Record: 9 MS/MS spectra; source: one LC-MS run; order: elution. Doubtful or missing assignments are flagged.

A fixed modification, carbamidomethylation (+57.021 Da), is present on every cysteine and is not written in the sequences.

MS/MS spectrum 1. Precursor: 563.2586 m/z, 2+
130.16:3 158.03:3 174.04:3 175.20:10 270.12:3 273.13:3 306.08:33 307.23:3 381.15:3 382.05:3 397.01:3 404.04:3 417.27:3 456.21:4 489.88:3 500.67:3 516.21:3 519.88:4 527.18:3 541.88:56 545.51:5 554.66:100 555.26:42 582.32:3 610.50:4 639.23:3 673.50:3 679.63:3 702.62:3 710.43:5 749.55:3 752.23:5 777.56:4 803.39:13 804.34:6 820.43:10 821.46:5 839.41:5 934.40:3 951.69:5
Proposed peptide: (carb)-SREQFEMR
Confidence: moderate
Could also be: none found
Labelled peaks: 554.66 = p-H2O++, 306.08 = y2, 803.39 = b6-NH3, 820.43 = b6, 175.20 = y1, 804.34 = b6-NH3 isotope, 839.41 = y6, 710.43 = y5, 582.32 = y4, 527.18 = b4-NH3, 417.27 = y3-H2O, 270.12 = b2-NH3, 934.40 = b7-NH3, 673.50 = b5-H2O

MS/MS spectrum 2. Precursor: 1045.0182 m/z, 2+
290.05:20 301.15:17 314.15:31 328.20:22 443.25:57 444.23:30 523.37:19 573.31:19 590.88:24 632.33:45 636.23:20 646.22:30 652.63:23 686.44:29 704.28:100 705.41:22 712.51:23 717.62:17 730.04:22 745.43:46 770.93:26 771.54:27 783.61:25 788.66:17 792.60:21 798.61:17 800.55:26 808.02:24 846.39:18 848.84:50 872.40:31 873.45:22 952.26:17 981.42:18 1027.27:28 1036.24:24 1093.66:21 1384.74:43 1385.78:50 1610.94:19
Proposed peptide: HGHPIAVAMGGSTPAPETSGTL via the M+1 peak
Confidence: moderate
Could also be: none found
Labelled peaks: 704.28 = y7, 1384.74 = b15, 314.15 = b3-H2O, 872.40 = y9, 686.44 = y7-H2O, 783.61 = b8, 712.51 = b7, 705.41 = y7 isotope, 873.45 = y9 isotope, 290.05 = y3, 1610.94 = b17

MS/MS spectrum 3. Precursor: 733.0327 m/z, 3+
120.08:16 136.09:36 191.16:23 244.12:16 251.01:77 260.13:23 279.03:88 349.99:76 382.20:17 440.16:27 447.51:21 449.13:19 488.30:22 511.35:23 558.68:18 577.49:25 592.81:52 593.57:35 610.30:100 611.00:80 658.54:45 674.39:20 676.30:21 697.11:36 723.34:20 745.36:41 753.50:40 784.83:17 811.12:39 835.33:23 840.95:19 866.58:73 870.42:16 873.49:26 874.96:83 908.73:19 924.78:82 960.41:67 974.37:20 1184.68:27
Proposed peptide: DYAVQDLGN(deam)GRTEFQIELK
Confidence: high
Could also be: none found
Modifications: deamidation on N9
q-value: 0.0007
Species: Methylorubrum extorquens
Labelled peaks: 279.03 = b2, 874.96 = y15++, 924.78 = y16++, 611.00 = y10++, 251.01 = a2, 349.99 = b3, 960.41 = y17++ or b17-H2O++, 753.50 = y13++, 811.12 = y14++, 136.09 = immonium Y, 697.11 = y12++, 260.13 = y2, 449.13 = b4, 784.83 = b14++, 120.08 = immonium F

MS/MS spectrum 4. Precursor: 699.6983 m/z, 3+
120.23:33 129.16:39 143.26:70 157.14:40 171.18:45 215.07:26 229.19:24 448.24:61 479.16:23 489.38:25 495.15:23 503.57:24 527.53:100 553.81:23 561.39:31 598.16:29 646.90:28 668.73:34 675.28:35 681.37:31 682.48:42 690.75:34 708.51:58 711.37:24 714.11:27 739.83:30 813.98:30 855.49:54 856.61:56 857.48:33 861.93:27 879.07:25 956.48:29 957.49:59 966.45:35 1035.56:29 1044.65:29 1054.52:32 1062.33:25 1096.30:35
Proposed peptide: GLDTLKVESTPTFFIN(deam)GEK
Confidence: high
Could also be: none found
Modifications: deamidation on N16
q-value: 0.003
Labelled peaks: 527.53 = y9++, 143.26 = a2, 448.24 = y4, 708.51 = y6, 855.49 = y7, 171.18 = b2, 129.16 = y1-H2O, 120.23 = immonium F, 561.39 = y5, 956.48 = y8, 1035.56 = y9-H2O, 1044.65 = b10

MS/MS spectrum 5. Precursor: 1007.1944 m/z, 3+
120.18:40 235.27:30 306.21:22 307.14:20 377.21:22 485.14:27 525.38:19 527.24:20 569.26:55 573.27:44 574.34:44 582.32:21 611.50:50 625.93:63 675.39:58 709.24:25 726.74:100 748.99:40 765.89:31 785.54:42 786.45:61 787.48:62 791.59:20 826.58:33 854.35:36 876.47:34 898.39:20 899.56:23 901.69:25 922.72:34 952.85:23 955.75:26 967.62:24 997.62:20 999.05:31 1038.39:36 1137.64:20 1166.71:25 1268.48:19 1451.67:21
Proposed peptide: ALLDNAARPSGALVFAPSTGAALSDTQFTR via the M+1 peak
Confidence: high
Could also be: none found
Modifications: none
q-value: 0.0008
Labelled peaks: 726.74 = y14++, 625.93 = b13++, 675.39 = b14++, 569.26 = b12++, 120.18 = immonium F, 748.99 = b15++, 854.35 = y7, 1038.39 = y9, 922.72 = b9, 876.47 = b18++, 955.75 = b20++, 1166.71 = y11, 967.62 = y8, 1451.67 = y14, 1137.64 = b12, 527.24 = b5

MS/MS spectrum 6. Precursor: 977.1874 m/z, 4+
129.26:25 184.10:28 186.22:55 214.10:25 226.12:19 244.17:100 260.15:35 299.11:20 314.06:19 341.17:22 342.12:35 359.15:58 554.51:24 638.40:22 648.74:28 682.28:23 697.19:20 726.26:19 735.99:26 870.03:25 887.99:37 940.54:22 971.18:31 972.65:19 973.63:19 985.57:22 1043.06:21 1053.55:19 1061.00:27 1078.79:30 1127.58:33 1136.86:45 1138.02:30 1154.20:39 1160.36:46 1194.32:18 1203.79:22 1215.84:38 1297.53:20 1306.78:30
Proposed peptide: QMVAPNSPQWFNTGLHWAYGIDGPSQGHFYCDPK
Confidence: low
Could also be: none found
Labelled peaks: 244.17 = y2, 359.15 = y3 or b3, 260.15 = b2 or y4++, 1127.58 = y29+++, 682.28 = y5, 341.17 = b3-H2O or y3-H2O, 226.12 = y2-H2O, 972.65 = p-H2O++++

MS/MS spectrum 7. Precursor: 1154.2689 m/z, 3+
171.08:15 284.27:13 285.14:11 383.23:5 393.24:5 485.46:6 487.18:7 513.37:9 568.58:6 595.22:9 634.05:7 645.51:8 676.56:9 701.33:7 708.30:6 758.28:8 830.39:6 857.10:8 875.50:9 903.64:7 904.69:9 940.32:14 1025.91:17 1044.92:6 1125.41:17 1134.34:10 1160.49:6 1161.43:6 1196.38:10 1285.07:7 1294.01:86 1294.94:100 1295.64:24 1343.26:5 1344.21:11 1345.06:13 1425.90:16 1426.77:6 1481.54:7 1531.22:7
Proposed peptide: VALVNDYVPVAAGAAGIAPDDLTPIGPSRGDASGPR via the M+1 peak
Confidence: very low
Could also be: none found
Labelled peaks: 1294.01 = y28++, 171.08 = b2, 940.32 = y19++, 284.27 = b3, 875.50 = b19++, 595.22 = b6-NH3, 904.69 = y18++, 758.28 = b7-NH3, 487.18 = y5, 634.05 = y13++, 1160.49 = y25++, 1343.26 = y29++, 383.23 = b4

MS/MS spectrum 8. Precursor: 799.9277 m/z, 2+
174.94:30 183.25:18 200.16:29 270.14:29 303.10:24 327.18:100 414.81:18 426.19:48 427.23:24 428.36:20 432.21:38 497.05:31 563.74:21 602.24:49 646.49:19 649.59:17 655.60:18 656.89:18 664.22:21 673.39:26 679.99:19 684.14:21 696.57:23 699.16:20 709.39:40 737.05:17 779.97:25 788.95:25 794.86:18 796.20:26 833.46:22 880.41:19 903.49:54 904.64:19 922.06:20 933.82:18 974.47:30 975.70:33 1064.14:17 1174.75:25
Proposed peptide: (carb)-LLGVAQATEAGIEQR
Confidence: high
Could also be: none found
Modifications: carbamylation on the N-terminus
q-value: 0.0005
Labelled peaks: 327.18 = b3, 903.49 = y8, 602.24 = y5, 426.19 = b4, 432.21 = y3, 497.05 = b5, 974.47 = y9, 174.94 = y1, 270.14 = b2, 673.39 = y6, 303.10 = y2, 696.57 = b7, 904.64 = y8 isotope

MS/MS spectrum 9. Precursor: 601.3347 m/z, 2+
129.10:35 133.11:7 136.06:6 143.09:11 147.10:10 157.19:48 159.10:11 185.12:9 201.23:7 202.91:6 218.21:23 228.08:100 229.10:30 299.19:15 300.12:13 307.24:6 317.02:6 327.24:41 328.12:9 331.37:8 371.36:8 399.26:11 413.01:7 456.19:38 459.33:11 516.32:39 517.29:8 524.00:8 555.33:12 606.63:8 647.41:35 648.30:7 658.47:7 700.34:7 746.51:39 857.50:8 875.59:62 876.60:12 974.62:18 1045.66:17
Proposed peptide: (carb)-LAVEVMGQLAK
Confidence: high
Could also be: none found
Modifications: carbamylation on the N-terminus
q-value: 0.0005
Labelled peaks: 228.08 = b2, 875.59 = y8, 157.19 = b1, 327.24 = b3, 516.32 = y5, 746.51 = y7, 456.19 = b4, 129.10 = a1, 647.41 = y6, 218.21 = y2, 974.62 = y9, 1045.66 = y10, 299.19 = a3, 555.33 = b5, 876.60 = y8 isotope, 459.33 = y4, 147.10 = y1, 331.37 = y3, 517.29 = y5 isotope, 857.50 = y8-H2O, 201.23 = y2-NH3, 648.30 = y6 isotope, 658.47 = a6

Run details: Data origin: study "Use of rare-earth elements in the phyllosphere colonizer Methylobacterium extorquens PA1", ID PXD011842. The origin of the sample is Methylorubrum extorquens PA1. Protease: trypsin. Note that the data were acquired on Orbitrap Fusion with HCD fragmentation. Fragments were measured at unit resolution, so match them within 0.5 m/z.